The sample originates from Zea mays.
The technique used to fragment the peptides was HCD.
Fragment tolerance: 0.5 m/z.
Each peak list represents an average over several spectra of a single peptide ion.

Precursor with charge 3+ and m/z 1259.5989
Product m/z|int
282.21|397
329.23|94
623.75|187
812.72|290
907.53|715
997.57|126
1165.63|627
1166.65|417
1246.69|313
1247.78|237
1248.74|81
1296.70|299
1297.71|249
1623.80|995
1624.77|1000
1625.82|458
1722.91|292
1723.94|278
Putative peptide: NNIDHGQQPEIASQLQPAIVPDDMPASLDYESQR (confidence 60%) / other (confidence 40%)
Fragment ions: b11^2 at 623.75, y14^2 at 812.72, b8 at 907.53, y8 at 997.57, y10 at 1165.63, y10 isotope at 1166.65, b11 at 1246.69, b11 isotope at 1247.78, y11 at 1296.70, y11 isotope at 1297.71, y14 at 1623.80, y14 isotope at 1624.77, y15 at 1722.91, y15 isotope at 1723.94